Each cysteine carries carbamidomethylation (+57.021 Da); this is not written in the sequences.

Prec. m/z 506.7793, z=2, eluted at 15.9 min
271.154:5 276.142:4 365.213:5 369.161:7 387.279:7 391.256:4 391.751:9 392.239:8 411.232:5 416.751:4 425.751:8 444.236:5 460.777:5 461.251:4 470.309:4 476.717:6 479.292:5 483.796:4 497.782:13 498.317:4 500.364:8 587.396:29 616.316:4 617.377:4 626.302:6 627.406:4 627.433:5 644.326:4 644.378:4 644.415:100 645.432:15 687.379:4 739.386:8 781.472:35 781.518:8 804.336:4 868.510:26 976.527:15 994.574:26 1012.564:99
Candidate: GSSHGSLLVR
Conf.: 99%
PTMs: none
Chemical formula: C42H73N15O14
Backbone bonds with an ion: 7 of 9
Peak identities: 369.161 [b4], 387.279 [y3], 425.751 [y8-H2O²⁺], 497.782 [prec-H2O²⁺], 500.364 [y4], 587.396 [y5], 626.302 [b7], 644.415 [y6], 739.386 [b8], 781.472 [y7], 868.510 [y8], 1012.564 [prec]

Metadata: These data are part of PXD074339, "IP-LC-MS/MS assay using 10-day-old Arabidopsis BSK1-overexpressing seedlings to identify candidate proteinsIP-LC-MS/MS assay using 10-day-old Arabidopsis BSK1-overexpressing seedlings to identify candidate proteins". The material is from Arabidopsis thaliana. Conditions of this sample: material: seedlings; time: 10 days; extract: anti-GFP immunoprecipitation. The sample was digested using trypsin. The measurements used timsTOF Pro as the mass spectrometer and CID for fragmentation.